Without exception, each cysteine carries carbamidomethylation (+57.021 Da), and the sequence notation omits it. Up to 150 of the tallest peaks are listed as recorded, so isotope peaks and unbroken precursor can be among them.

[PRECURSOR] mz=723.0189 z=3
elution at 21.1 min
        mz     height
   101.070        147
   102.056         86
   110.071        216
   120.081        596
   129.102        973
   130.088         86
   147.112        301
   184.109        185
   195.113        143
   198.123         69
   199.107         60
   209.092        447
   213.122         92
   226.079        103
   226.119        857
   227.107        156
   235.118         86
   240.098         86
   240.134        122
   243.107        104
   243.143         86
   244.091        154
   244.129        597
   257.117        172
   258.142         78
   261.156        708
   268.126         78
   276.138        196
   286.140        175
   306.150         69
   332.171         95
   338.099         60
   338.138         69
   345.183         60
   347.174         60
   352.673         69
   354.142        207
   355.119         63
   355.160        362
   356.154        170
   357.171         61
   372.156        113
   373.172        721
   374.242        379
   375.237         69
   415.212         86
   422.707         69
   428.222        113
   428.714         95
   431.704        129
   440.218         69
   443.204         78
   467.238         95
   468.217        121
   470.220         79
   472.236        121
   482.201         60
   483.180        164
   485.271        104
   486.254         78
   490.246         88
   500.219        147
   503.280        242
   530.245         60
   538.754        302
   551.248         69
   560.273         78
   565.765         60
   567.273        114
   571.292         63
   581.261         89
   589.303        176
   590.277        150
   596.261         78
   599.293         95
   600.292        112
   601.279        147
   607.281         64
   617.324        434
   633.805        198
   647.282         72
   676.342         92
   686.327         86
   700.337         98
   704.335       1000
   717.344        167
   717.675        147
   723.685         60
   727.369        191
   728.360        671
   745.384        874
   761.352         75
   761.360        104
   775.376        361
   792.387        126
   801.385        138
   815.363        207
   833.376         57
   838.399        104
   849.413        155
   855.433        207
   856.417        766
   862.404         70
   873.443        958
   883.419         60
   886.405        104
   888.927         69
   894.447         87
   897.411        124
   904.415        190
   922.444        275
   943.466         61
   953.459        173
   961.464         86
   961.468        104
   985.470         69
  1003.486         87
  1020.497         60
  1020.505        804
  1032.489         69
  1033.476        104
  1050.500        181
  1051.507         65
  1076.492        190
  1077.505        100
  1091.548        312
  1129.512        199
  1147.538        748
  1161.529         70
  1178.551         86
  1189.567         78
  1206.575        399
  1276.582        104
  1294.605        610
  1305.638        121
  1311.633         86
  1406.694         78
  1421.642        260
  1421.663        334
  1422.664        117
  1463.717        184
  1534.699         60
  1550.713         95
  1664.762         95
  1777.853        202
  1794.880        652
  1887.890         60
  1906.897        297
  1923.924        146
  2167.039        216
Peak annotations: 101.070 [Imm-Q], 102.056 [Imm-E], 110.071 [Imm-H], 120.081 [Imm-F], 129.102 [y1-H2O], 130.088 [y1-NH3], 147.112 [y1], 195.113 [internal PP], 226.119 [b2-H2O], 227.107 [b2-NH3], 235.118 [internal PH], 243.107 [internal QN], 243.143 [y4-H2O++], 244.091 [internal NE], 244.129 [b2], 261.156 [y2], 286.140 [internal VDA], 332.171 [internal PPH], 345.183 [a3], 347.174 [internal AFQ], 352.673 [b6++], 355.160 [b3-H2O], 373.172 [b3], 374.242 [y3], 422.707 [b8-H2O++], 428.222 [y7-H2O++], 428.714 [y7-NH3++], 431.704 [b8++], 470.220 [b4], 472.236 [b9-H2O++], 485.271 [y4-H2O], 486.254 [y4-NH3], 503.280 [y4], 530.245 [b10-NH3++], 538.754 [b10++], 565.765 [b11-NH3++], 567.273 [b5], 600.292 [y5-NH3], 607.281 [internal PHGTVD], 617.324 [y5], 676.342 [a6], 686.327 [b6-H2O], 704.335 [b6], 717.344 [prec-NH3+++], 717.675 [prec-NH3+++ isotope], 727.369 [y6-H2O], 728.360 [y6-NH3], 745.384 [y6], 761.360 [b7], 792.387 [y14-NH3++], 849.413 [y15++], 855.433 [y7-H2O], 856.417 [y7-NH3], 862.404 [b8], 873.443 [y7], 888.927 [y16-H2O++], 897.411 [b16++], 943.466 [b9-H2O], 953.459 [y17-H2O++], 961.468 [b9], 1003.486 [y8-NH3], 1020.505 [y8], 1076.492 [b10], 1091.548 [y9], 1129.512 [b11-H2O], 1147.538 [b11], 1189.567 [y10-NH3], 1206.575 [y10], 1276.582 [b12-H2O], 1294.605 [b12], 1305.638 [y11], 1406.694 [y12], 1463.717 [y13], 1550.713 [b14], 1664.762 [b15], 1777.853 [y16-NH3], 1794.880 [y16], 1906.897 [b17], 1923.924 [y17], 2167.039 [prec]
Best hit: DKEPPHGTVDAFQQNEINK (99%)
Molecular formula: C93H143N27O33; Share of listed intensity explained: 72%; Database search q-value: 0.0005; Precursor neutral mass: 2166.035 Da; Residues the ladder does not order: D1-K2

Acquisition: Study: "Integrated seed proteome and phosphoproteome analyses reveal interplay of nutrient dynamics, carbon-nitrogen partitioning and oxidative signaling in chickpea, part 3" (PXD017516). The sample comes from Cicer arietinum. Recorded for this sample: material: seed; extract: TiO2 phosphopeptide enrichment. Protease: trypsin. The instrument was TripleTOF 6600.